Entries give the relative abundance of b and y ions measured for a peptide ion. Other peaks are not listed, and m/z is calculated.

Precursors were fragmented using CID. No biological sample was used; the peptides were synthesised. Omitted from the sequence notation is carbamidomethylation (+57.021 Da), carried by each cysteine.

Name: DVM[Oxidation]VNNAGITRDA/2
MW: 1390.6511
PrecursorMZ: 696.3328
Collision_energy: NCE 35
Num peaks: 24
215.103 10 b2
352.190 20 y7^2
361.183 140 y3
362.138 200 b3
409.212 10 y8^2
461.206 110 b4
462.231 609 y4
466.233 30 y9^2
515.767 50 y10^2
575.315 140 y5
589.285 519 y11^2
594.296 350 b11^2
632.336 420 y6
638.819 210 y12^2
651.809 999 b12^2
703.373 180 y7
760.329 220 b7
817.351 180 b8
930.435 250 b9
931.459 480 y9
1030.528 210 y10
1031.483 150 b10
1177.563 30 y11
1187.584 40 b11

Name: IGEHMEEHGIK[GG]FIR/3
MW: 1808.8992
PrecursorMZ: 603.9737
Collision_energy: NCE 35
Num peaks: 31
175.119 62 y1
288.203 187 y2
300.155 31 b3
339.208 94 y4^2
395.750 94 y5^2
413.674 62 b7^2
424.261 281 y6^2
435.271 312 y3
437.214 156 b4
482.203 375 b8^2
492.791 468 y7^2
510.714 687 b9^2
557.312 437 y8^2
568.255 281 b5
621.833 187 y9^2
677.409 655 y4
687.353 999 y10^2
688.325 219 b11^2
697.297 375 b6
755.883 562 y11^2
761.859 250 b12^2
790.493 281 y5
818.401 219 b13^2
820.404 312 y12^2
826.340 219 b7
847.515 905 y6
848.915 905 y13^2
963.399 125 b8
984.574 62 y7
1020.420 62 b9
1133.504 31 b10

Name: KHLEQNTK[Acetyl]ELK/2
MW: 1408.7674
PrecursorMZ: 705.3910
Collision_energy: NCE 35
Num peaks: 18
260.197 20 y2
266.161 20 b2
379.245 20 b3
508.288 30 b4
559.345 20 y4
575.796 40 b9^2
632.338 110 b10^2
641.344 999 y10^2
660.393 20 y5
774.436 30 y6
851.437 10 b7
902.494 60 y7
1021.543 10 b8
1031.537 150 y8
1144.621 180 y9
1150.585 70 b9
1263.669 40 b10
1281.680 30 y10

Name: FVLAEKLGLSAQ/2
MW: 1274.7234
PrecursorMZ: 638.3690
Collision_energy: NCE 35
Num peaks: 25
218.114 80 y2
247.144 350 b2
305.146 250 y3
360.228 220 b3
418.230 190 y4
431.265 140 b4
458.759 10 y9^2
475.251 200 y5
486.300 30 b9^2
515.301 559 y10^2
529.816 20 b10^2
560.308 250 b5
565.334 200 b11^2
588.335 250 y6
688.403 120 b6
716.430 380 y7
801.487 320 b7
845.473 669 y8
858.508 280 b8
916.510 679 y9
971.592 719 b9
1029.594 999 y10
1058.625 190 b10
1128.662 60 y11
1129.662 410 b11

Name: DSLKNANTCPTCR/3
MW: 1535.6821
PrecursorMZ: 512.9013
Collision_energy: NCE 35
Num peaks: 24
175.119 20 y1
203.066 20 b2
267.129 140 y4^2
316.150 20 b3
335.150 20 y2
347.144 70 y5^2
372.188 20 b7^2
397.668 100 y6^2
422.712 190 b8^2
436.197 40 y3
444.245 10 b4
454.689 20 y7^2
490.208 20 y8^2
502.727 559 b9^2
533.250 999 y4
547.229 20 y9^2
611.277 80 y10^2
629.325 30 b6
667.819 120 y11^2
693.281 100 y5
743.368 100 b7
794.328 30 y6
844.416 40 b8
1004.447 40 b9

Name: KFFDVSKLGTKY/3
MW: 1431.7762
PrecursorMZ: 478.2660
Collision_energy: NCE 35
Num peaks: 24
182.081 120 y1
276.171 10 b2
291.168 50 y5^2
310.176 20 y2
355.216 40 y6^2
398.732 40 y7^2
411.224 20 y3
423.239 20 b3
448.266 390 y8^2
468.245 300 y4
505.779 20 y9^2
538.266 170 b4
562.311 50 b10^2
579.314 260 y10^2
581.329 160 y5
626.358 410 b11^2
637.334 50 b5
652.848 999 y11^2
709.424 30 y6
724.366 50 b6
796.456 30 y7
852.461 30 b7
1010.552 30 y9
1123.615 10 b10